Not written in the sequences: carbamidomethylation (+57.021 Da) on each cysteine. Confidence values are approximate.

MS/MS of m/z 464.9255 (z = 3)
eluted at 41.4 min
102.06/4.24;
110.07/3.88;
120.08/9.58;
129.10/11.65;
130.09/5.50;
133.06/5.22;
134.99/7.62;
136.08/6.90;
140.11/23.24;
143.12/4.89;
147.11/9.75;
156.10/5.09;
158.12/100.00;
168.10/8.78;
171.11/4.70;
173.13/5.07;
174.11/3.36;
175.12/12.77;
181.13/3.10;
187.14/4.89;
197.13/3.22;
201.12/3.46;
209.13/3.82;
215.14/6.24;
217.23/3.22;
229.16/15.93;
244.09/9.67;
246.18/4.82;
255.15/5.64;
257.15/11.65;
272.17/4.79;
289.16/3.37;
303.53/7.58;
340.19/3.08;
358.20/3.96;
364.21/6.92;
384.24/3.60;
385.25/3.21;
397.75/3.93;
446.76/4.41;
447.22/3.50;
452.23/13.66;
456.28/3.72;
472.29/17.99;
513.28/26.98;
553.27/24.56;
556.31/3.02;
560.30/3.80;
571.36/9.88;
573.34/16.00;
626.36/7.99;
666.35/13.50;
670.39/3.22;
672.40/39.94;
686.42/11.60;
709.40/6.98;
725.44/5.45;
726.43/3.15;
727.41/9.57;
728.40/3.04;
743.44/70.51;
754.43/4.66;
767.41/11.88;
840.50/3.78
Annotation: 513.28 -> b4, 553.27 -> y4, 452.23 -> y3, 666.35 -> y5, 175.12 -> y1, 767.41 -> y6, 727.41 -> b6, 626.36 -> b5, 709.40 -> b6-18, 364.21 -> b6^2+, 136.08 -> imm(Y), 102.06 -> imm(E), 840.50 -> b7, 384.24 -> b3, 289.16 -> y2
Likeliest peptide: RINELTLTYNR
Reliability: near certain
Also possible: -
Modifications: none | Matched intensity: 23% | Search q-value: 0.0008 | From protein: ATP synthase gamma chain (atpG, A0ABT6TTS4) | Position in protein: 260-270 | Residues whose order the peaks leave open: R1-N3

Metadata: Organism(s): Cohnella sp. Conditions of this sample: strain: 56 VKM B-36720; genome: JAZDQE000000000; material: culture supernatant (secretome); extract: in-gel tryptic digest. The proteins had been digested by trypsin. Precursors were fragmented using HCD; instrument: Q Exactive HF.